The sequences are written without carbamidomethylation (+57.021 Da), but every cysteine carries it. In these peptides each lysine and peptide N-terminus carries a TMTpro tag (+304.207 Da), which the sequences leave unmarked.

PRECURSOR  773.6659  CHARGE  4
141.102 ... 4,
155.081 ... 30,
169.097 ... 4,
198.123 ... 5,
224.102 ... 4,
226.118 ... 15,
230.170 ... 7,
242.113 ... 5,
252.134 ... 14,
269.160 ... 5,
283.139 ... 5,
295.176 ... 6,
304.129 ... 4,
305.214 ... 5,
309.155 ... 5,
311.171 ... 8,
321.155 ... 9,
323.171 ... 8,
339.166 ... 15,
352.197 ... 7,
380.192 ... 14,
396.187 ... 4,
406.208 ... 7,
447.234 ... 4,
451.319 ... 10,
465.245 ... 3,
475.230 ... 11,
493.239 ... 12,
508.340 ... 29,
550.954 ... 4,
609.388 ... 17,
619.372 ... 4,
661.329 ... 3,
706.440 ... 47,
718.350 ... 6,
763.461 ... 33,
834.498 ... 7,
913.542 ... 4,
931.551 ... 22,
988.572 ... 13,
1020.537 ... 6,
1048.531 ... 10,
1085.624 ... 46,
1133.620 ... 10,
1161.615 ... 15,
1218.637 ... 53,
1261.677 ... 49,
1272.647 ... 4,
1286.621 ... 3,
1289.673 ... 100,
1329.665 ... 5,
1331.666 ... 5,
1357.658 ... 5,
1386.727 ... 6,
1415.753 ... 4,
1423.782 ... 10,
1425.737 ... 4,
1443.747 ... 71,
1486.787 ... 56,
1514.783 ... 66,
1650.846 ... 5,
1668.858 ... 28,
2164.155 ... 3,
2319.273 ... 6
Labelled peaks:
ion	m/z
y1	451.319
y2	508.340
y3	609.388
y4	706.440
y5	763.461
y6	834.498
y7	931.551
y8	988.572
y9	1085.624
y13	1423.782
b8	1048.531
b9	1161.615
b10	1218.637
b11	1289.673
b12	1386.727
b13	1443.747
b14	1514.783
b16	1668.858
y7-H2O	913.542
b11-NH3	1272.647
b13-H2O	1425.737
b16-H2O	1650.846
a8	1020.537
a9	1133.620
a11	1261.677
a13	1415.753
a14	1486.787
internal AP-CO	141.102
internal PG	155.081
internal AP	169.097
internal PGS-H2O	224.102
internal GAP	226.118
internal PGS	242.113
internal PGP	252.134
internal GAPG	283.139
internal GPPG	309.155
internal PGAP	323.171
internal PPGS	339.166
internal PGAPG	380.192
internal PGSPG	396.187
internal PGPPG	406.208
internal PGPPGS	493.239
tag ion	305.214
Rank 1: GDRGETGALGAPGAPGPPGSPGPAGPTGK
P(correct): 99%
Mods: only the fixed ones
Theoretical neutral mass: 3090.6344 Da
Intensity explained: 88%
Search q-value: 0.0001
Protein match: Collagen alpha-1(II) chain (Col2a1, P28481)
Residues: 1056-1084
Protein's organism: Mus musculus
Observed mass: 3090.634 Da

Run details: Taxonomy: Mus musculus. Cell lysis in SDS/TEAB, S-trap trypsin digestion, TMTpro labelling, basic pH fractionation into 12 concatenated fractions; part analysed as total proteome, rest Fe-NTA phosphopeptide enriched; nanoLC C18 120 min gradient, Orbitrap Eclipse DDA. Experimental condition: material: chondrocytes; extract: total protein (unenriched); fraction: 12. The digestion used trypsin.